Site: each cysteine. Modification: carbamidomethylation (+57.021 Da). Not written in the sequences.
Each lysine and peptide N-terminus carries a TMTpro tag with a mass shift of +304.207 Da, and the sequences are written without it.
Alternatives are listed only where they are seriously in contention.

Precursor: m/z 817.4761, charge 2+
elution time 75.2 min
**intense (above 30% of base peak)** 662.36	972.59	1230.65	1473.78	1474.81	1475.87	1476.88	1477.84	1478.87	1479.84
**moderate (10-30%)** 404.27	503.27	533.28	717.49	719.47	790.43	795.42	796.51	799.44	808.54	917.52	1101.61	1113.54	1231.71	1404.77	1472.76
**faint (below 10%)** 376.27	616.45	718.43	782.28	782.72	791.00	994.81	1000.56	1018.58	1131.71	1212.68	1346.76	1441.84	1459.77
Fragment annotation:
376.27 a(1)
404.27 b(1)
503.27 y(5)
533.28 b(2)
616.45 y(6)
662.36 b(3)
717.49 y(7)
719.47 b(4)
790.43 a(5)
799.44 y(8)-NH3
808.54 p-H2O 2+
917.52 b(6)
972.59 y(10)
1000.56 b(7)-H2O
1018.58 b(7)
1101.61 y(11)
1113.54 b(8)-H2O
1131.71 b(8)
1212.68 y(12)-H2O
1230.65 y(12)
1231.71 y(12) isotope
1346.76 b(11)
1441.84 b(12)-H2O
1459.77 b(12)
Top candidate: VEEGVVTLGGTIR - 99%
PTMs: only the fixed ones
Calculated mass: 1632.9371 Da
Precursor error: +0.3 ppm
Explained intensity: 49%
Bond coverage: 9 of 12
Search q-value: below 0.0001
Source protein: Inosine-5'-monophosphate dehydrogenase (KY5_7548, A0A291QM24)
Species: Streptomyces formicae
Stretches of unproven order: G9-T11

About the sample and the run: Sample origin: Streptomyces formicae. The sample: material: whole-cell biomass; medium: SFM agar; time: 5 days growth. The digesting enzyme was trypsin. The peptide ions were fragmented by CID; the mass spectrometer was Orbitrap Eclipse. Low-resolution MS/MS; allow 0.5 m/z on fragment masses.